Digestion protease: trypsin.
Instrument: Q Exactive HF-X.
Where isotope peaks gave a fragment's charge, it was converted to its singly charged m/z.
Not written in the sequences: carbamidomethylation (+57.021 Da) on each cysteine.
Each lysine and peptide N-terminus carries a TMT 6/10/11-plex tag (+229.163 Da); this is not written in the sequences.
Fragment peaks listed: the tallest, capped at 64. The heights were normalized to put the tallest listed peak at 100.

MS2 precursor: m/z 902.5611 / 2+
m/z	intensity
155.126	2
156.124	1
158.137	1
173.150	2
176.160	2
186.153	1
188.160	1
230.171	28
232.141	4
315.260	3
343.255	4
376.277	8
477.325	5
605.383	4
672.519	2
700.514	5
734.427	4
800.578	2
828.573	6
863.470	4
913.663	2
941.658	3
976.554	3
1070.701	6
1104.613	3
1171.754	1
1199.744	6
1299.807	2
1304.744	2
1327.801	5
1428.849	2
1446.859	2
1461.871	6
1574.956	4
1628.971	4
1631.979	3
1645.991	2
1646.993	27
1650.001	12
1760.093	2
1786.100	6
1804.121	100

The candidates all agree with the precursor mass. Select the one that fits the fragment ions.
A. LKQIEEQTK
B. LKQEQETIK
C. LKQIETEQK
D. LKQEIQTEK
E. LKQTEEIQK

Final answer: A, LKQIEEQTK.

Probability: 99%
Ion assignments: 376.277 y1 | 477.325 y2 | 605.383 y3 | 734.427 y4 | 863.470 y5 | 976.554 y6 | 1104.613 y7 | 1461.871 y8 | 343.255 b1 | 700.514 b2 | 828.573 b3 | 941.658 b4 | 1070.701 b5 | 1199.744 b6 | 1327.801 b7 | 1428.849 b8 | 315.260 a1 | 672.519 a2 | 800.578 a3 | 913.663 a4 | 1171.754 a6 | 1299.807 a7 | 1804.121 parent | 230.171 cleaved tag